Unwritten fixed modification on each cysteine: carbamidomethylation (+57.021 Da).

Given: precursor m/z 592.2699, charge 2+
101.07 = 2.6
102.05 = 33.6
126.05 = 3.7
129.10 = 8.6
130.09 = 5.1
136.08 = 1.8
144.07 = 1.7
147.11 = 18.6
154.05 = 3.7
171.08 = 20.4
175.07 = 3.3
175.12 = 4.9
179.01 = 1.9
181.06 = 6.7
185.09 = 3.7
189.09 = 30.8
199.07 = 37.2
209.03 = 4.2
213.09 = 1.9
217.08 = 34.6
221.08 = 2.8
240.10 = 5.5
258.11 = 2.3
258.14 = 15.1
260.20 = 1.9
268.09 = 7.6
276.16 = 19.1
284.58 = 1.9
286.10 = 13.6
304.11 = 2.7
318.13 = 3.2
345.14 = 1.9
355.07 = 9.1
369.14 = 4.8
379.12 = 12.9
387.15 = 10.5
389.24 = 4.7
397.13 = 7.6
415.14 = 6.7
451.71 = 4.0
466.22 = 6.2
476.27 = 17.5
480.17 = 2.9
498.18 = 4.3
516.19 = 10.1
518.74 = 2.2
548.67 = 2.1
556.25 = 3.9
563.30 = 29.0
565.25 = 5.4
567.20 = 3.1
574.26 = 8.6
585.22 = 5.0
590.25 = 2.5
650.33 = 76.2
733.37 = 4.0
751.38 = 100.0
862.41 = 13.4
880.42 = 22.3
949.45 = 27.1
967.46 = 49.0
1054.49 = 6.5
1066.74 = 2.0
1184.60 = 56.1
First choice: ESSETSSSIEK
Confidence in the match: 0.99
Calculated mass: 1182.5252 Da
Precursor error: +0.0 ppm
Explained intensity: 72%
Peak assignments: a1 (102.05), y1-H2O (129.10), y1-NH3 (130.09), y1 (147.11), internal SS (175.07), a2 (189.09), b2-H2O (199.07), b2 (217.08), y2-H2O (258.14), y2 (276.16), b3-H2O (286.10), b3 (304.11), internal SET (318.13), y3 (389.24), b4-H2O (415.14), y4 (476.27), b5-H2O (516.19), y5 (563.30), y6 (650.33), y7-H2O (733.37), y7 (751.38), y8-H2O (862.41), y8 (880.42), y9-H2O (949.45), y9 (967.46), y10 (1054.49)

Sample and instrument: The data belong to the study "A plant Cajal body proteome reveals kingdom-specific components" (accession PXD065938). This sample is of Nicotiana benthamiana origin. Conditions of this sample: material: leaf nuclear fractions and isolated Cajal bodies; extract: fluorescence-activated sorted nuclei and particles, crosslink reversed; method: label-free, Orbitrap Exploris 480, top20 HCD; pooled peak list. Digestion of the proteins employed trypsin. Fragment peaks have been charge-reduced to 1+ wherever their charge could be determined.